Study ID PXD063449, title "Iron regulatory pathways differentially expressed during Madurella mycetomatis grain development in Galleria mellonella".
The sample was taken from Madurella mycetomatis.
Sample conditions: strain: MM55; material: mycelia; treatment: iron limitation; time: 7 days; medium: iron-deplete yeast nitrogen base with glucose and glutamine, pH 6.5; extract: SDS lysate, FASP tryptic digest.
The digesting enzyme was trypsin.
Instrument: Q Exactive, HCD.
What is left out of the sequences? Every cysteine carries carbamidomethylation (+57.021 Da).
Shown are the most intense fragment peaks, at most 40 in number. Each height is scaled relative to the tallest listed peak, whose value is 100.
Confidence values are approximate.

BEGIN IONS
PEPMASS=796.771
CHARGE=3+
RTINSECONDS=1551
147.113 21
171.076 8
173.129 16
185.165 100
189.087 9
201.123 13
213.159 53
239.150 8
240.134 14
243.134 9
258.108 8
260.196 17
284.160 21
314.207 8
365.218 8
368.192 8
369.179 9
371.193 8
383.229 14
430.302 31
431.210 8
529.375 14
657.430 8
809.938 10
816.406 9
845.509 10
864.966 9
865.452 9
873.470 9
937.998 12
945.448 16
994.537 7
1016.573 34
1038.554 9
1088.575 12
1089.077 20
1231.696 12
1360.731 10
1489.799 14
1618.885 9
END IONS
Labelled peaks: [(185.17, "a2"), (213.16, "b2"), (1016.57, "y10"), (430.30, "y4"), (147.11, "y1"), (1089.08, "y20(2+) M+1"), (260.20, "y2"), (173.13, "VT-28 internal"), (529.38, "y5"), (383.23, "b4-18"), (1489.80, "y14"), (201.12, "VT internal"), (938.00, "y17(2+)"), (1088.58, "y20(2+)"), (1231.70, "y12"), (845.51, "y8"), (1360.73, "y13"), (873.47, "y16(2+)"), (243.13, "IE internal"), (189.09, "TS internal"), (864.97, "y16-17(2+)"), (258.11, "EQ internal"), (431.21, "TSIE internal"), (371.19, "IEQ internal"), (657.43, "y6"), (314.21, "b3"), (171.08, "TS-18 internal"), (994.54, "y18(2+)")]
Peptide call: IVTSIEQKEESKGNSTQVGLIK (99%)
Elemental formula: C102H178N28O37
Source protein: DNA damage checkpoint protein rad24 (MMYC01_205052, A0A175W2D6)
Protein positions: 70-91
Organism: Madurella mycetomatis
Order not shown by the fragments: I1-V2, Q7-K8, S11-K12, G13-N14, S15-T16, G19-L20